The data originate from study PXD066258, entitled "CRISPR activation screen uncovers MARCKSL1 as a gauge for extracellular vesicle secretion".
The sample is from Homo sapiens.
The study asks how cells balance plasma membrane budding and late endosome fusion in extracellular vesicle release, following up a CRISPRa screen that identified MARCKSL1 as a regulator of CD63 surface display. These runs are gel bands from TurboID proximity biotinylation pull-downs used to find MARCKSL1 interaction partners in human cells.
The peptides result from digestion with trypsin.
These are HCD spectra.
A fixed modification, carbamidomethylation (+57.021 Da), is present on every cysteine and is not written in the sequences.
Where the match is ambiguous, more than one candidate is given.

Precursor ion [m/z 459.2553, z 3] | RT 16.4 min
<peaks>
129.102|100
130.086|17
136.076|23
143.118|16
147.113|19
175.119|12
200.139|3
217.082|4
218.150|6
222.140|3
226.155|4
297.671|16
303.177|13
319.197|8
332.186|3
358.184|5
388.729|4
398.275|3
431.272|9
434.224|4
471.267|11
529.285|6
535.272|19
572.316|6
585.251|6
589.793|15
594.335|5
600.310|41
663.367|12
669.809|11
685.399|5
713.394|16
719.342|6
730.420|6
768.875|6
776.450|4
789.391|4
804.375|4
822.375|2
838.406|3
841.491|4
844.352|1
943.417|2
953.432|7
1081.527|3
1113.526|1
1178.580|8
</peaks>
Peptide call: SRNLEIKTDTAK, probability 99%
Modifications: none
Formula: C57H102N18O21
Calculated mass: 1374.7467 Da
Species: Homo sapiens
Neutral mass: 1374.744 Da
Annotation: 129.102: y1-H2O, 130.086: y1-NH3, 147.113: y1, 200.139: y2-H2O, 218.150: y2, 319.197: y3, 332.186: y6^2, 358.184: b3, 388.729: y7^2, 434.224: y4, 471.267: b4, 529.285: b9^2, 535.272: y5, 572.316: a5, 600.310: b5, 663.367: y6, 685.399: a6, 713.394: b6, 776.450: y7, 841.491: b7